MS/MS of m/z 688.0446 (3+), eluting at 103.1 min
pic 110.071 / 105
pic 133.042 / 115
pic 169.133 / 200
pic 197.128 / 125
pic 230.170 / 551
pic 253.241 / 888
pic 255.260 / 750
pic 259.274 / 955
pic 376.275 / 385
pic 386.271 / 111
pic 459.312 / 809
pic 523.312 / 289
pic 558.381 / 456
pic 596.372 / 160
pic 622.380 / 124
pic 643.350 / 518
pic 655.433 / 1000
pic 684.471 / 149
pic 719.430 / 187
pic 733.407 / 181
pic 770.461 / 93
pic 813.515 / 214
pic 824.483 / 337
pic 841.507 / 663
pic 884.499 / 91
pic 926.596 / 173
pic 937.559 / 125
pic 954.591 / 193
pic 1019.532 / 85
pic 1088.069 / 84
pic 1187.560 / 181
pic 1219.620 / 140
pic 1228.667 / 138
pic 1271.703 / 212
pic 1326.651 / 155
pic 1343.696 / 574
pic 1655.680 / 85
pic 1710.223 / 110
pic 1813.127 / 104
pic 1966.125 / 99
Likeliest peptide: [TMT6plex]-RINVELC[Carbamidomethyl]NDPVM[Oxidation]K[TMT6plex] (99%)
Molecular formula: C82[13C]8H154N22[15N]2O26S2; Bond coverage: 8 of 12; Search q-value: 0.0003; Measured neutral mass: 2061.112 Da; Order not shown by the fragments: I2-E5, C7-N8
Marked peaks: 133.042 Imm-C(cam), 230.170 intact tag, 376.275 y_1, 386.271 b_1, 459.312 y_2-CH4SO, 523.312 y_2, 558.381 y_3-CH4SO, 596.372 b_3-NH3, 622.380 y_3, 655.433 y_4-CH4SO, 719.430 y_4, 770.461 y_5-CH4SO, 813.515 a_5, 824.483 b_5-NH3, 841.507 b_5, 884.499 y_6-CH4SO, 926.596 a_6, 937.559 b_6-NH3, 954.591 b_6, 1228.667 b_8, 1343.696 b_9

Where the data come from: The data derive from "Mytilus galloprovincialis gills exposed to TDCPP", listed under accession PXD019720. Sample source (organism): Mytilus galloprovincialis. The digesting enzyme was trypsin. Acquired on LTQ Orbitrap Elite.